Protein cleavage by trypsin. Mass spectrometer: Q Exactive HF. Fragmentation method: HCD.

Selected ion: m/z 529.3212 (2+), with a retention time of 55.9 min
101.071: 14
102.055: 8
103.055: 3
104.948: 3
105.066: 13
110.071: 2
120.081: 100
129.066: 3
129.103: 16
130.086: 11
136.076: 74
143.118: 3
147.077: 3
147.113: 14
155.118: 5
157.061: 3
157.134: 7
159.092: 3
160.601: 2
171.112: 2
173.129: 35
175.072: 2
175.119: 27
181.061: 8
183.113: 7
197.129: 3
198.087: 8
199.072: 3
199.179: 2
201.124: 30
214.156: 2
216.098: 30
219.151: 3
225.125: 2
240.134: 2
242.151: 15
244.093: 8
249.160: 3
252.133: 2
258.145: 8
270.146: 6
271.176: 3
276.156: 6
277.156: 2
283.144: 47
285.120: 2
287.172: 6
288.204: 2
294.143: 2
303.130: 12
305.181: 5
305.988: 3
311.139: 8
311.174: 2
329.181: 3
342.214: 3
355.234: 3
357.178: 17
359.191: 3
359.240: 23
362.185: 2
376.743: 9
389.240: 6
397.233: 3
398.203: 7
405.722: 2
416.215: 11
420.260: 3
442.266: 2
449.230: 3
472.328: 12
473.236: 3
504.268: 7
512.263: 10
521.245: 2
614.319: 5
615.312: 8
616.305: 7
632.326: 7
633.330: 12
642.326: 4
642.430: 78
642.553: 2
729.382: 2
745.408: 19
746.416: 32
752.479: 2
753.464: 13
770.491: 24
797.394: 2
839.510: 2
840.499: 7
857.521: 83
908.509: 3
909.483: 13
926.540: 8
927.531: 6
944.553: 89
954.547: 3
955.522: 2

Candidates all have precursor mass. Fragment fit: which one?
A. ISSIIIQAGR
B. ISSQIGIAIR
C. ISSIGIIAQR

B

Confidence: confident
Peak annotations:
m/z 175.119: y1
m/z 288.204: y2
m/z 359.240: y3
m/z 472.328: y4
m/z 642.430: y6
m/z 770.491: y7
m/z 857.521: y8
m/z 944.553: y9
m/z 201.124: b2
m/z 416.215: b4
m/z 271.176: y2-NH3
m/z 342.214: y3-NH3
m/z 753.464: y7-NH3
m/z 839.510: y8-H2O
m/z 840.499: y8-NH3
m/z 420.260: y8-H2O^2
m/z 926.540: y9-H2O
m/z 927.531: y9-NH3
m/z 183.113: b2-H2O
m/z 270.146: b3-H2O
m/z 398.203: b4-H2O
m/z 173.129: a2
m/z 143.118: int IG-CO
m/z 147.077: int SS-CO
m/z 157.061: int SS-H2O
m/z 171.112: int IG
m/z 175.072: int SS
m/z 198.087: int SQ-H2O
m/z 214.156: int QI-CO
m/z 216.098: int SQ
m/z 242.151: int QI
m/z 285.120: int SSQ-H2O
m/z 303.130: int SSQ
m/z 311.174: int SQI-H2O
m/z 329.181: int SQI
m/z 355.234: int IGIA
m/z 101.071: immonium Q
Probable co-eluting peptide: FYIQDIEK (2+), giving y1 147.113, y2 276.156, b2 311.139, y3 389.240, y4 504.268, y5 632.326, y6 745.408